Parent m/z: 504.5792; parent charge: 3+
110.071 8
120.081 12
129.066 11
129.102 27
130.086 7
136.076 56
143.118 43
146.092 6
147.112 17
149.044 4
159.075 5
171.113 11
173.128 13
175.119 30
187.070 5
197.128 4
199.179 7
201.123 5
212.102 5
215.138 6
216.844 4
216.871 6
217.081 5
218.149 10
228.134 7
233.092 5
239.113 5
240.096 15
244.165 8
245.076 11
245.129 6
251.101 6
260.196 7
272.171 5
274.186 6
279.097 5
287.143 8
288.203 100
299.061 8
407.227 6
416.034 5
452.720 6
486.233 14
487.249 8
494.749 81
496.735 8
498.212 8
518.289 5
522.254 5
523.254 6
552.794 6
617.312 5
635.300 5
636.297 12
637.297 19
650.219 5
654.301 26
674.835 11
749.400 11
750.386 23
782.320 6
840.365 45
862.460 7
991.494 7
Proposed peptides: {"YDEIESEKETLR": 0.99}
Calculated monoisotopic mass: 1510.7151 Da
Precursor mass error: +0.4 ppm
Explained intensity: 29%
Cleavages seen: 8 of 11
Precursor neutral mass: 1510.716 Da
Explained peaks: 175.119 -> y1 | 288.203 -> y2 | 518.289 -> y4 | 862.460 -> y7 | 991.494 -> y8 | 552.794 -> y9^2 | 617.312 -> y10^2 | 674.835 -> y11^2 | 279.097 -> b2 | 487.249 -> y8-H2O^2 | 251.101 -> a2 | 136.076 -> immonium Y

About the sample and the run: Proteolysis: trypsin. Which instrument and fragmentation? Q Exactive HF-X and HCD.